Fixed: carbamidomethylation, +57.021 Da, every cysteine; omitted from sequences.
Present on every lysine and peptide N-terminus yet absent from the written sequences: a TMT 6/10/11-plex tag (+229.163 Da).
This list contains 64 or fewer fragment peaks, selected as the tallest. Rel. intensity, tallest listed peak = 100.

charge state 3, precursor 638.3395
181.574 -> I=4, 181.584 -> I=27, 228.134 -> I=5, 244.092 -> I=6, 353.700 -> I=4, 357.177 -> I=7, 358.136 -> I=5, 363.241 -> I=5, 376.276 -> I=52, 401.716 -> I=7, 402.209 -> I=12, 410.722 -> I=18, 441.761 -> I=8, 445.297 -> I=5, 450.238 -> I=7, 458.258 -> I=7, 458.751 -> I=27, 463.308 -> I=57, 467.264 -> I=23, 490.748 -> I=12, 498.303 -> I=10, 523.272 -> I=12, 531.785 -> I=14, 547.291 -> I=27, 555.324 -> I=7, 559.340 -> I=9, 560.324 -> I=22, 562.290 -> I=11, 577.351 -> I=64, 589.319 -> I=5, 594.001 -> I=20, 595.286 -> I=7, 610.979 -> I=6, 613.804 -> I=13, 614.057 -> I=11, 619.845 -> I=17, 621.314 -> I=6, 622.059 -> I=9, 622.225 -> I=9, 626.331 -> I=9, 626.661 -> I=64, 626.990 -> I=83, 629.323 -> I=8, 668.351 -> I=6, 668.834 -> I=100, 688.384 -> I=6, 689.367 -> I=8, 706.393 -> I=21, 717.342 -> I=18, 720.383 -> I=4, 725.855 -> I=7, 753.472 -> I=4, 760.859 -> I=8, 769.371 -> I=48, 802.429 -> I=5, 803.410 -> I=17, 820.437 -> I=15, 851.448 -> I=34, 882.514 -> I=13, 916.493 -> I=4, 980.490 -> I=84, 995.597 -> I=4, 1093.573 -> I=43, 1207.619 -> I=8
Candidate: ILS[Phospho]DIELNENSK [99%]
Molecular formula: C74[13C]8H140N17[15N]2O30P; Calculated mass: 1911.9960 Da; Protein match: Phosphoethanolamine N-methyltransferase (PMT, Q8IDQ9); Residues: 47-58; Observed mass: 1911.997 Da
Peaks accounted for: {"228.134": "internal-LN", "244.092": "internal-NE", "353.700": "y4++", "357.177": "internal-ELN", "358.136": "internal-NEN", "376.276": "y1", "401.716": "y5-H2O++", "402.209": "y5-NH3++", "410.722": "y5++", "445.297": "y2-H2O", "458.258": "y6-H2O++", "458.751": "y6-NH3++", "463.308": "y2", "467.264": "y6++", "523.272": "y7-NH3++", "531.785": "y7++", "559.340": "y3-H2O", "560.324": "y3-NH3", "577.351": "y3", "688.384": "y4-H2O", "689.367": "y4-NH3", "706.393": "y4", "753.472": "b5-H3PO4", "802.429": "y5-H2O", "803.410": "y5-NH3", "820.437": "y5", "851.448": "b5", "882.514": "b6-H3PO4", "916.493": "y6-NH3", "980.490": "b6", "995.597": "b7-H3PO4", "1093.573": "b7", "1207.619": "b8"}

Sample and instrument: Species sampled: Plasmodium falciparum 3D7. Sample details: strain: 3D7 DiCre PP7-HA:loxP; material: schizonts (saponin-lysed parasite pellet); medium: RPMI 1640 with Albumax II in human erythrocytes; extract: SMOAC phosphopeptide enrichment, basic reversed-phase fractionation; tmt channels: vehicle (DMSO) vs rapamycin-induced PP7 disruption, 5 each; fraction: fraction 4. The proteins were cleaved with trypsin. MS instrument: Orbitrap Eclipse | fragmentation: CID.